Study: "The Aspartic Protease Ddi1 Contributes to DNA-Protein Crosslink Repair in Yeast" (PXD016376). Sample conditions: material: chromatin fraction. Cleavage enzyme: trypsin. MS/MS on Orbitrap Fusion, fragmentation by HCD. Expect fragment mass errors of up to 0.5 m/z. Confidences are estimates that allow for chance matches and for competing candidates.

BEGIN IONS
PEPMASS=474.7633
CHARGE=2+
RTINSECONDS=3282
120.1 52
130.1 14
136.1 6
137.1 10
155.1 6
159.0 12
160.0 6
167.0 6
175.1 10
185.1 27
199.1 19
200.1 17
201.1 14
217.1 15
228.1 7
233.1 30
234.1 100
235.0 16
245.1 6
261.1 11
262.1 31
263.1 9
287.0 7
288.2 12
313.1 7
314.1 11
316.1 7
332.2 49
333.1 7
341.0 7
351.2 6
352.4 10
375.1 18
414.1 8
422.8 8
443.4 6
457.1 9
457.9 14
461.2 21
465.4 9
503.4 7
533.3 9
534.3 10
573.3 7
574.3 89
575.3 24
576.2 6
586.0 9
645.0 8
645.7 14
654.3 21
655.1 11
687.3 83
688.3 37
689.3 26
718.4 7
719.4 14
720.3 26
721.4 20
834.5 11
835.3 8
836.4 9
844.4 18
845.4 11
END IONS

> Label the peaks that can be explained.
120.1 immonium F | 167.0 y1-H2O+ | 185.1 y1+ | 234.1 a2+ | 245.1 b2-NH3+ | 262.1 b2+ | 314.1 y2-H2O+ | 332.2 y2+ | 375.1 b3+ | 461.2 y3+ | 574.3 y4+ | 575.3 y4+ M+1 | 687.3 y5+ | 688.3 y5+ M+1 | 834.5 y6+ | 835.3 y6+ M+1

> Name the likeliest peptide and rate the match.
NFILEFR[+10.0083] (99%)

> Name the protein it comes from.
Minichromosome maintenance protein 5 (MCM5, P29496), residues 33 to 39.

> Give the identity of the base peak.
The signal at m/z 234.1 corresponds to a2+, namely the first 2 residues (NF), charge 1+, minus CO.

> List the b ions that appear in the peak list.
b2 and b3.